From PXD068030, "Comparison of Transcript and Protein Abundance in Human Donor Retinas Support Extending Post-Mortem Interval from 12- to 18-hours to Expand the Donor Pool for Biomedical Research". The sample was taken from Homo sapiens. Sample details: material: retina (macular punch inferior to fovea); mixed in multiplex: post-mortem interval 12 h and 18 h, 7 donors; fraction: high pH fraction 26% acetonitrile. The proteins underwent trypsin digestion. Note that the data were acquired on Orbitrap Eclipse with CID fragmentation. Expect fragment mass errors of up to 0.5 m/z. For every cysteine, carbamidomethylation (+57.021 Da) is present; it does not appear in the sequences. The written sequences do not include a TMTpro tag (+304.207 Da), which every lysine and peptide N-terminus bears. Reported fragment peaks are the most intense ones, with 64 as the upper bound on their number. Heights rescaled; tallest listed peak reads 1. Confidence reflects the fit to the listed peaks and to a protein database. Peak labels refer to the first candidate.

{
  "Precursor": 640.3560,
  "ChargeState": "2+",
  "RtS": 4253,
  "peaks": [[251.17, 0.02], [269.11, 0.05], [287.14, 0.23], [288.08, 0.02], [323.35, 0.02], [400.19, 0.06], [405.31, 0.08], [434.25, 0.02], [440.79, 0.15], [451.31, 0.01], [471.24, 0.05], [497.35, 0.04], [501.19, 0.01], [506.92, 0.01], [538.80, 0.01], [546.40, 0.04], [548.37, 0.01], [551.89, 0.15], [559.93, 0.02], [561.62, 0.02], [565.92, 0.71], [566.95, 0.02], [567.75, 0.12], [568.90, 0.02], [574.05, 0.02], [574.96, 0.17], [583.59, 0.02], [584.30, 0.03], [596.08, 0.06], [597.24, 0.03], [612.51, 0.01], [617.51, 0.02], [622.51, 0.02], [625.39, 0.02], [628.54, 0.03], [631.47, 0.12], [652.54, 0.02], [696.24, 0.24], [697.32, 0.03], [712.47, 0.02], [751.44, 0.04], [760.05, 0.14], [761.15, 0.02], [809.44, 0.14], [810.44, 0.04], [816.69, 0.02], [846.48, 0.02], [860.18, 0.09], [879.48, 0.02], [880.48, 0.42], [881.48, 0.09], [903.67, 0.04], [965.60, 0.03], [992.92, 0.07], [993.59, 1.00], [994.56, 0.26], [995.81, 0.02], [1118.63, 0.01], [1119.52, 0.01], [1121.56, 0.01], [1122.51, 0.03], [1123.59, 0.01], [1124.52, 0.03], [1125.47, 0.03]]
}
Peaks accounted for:
y2: 287.14
y3: 400.19
y4: 471.24
y5: 584.30
b3: 696.24
b4: 809.44
b5: 880.48
b6: 993.59
b7++: 565.92
y2-H2O: 269.11
a6: 965.60
prec-H2O++: 631.47
b3 isotope: 697.32
b4 isotope: 810.44
b5 isotope: 881.48
b6 isotope: 994.56
Putative IDs:
#1 EYVIALHM: confident
Modifications: only the fixed ones | Chemical formula: C53[13C]7H95N11[15N]2O15S | Theoretical neutral mass: 1278.6967 Da | Mass error: +0.6 ppm | Bonds covered: 5 of 7 | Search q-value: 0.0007 | Protein match: Recoverin (RCVRN, P35243) | Protein positions: 85-92 | Specificity: one end was not made by the enzyme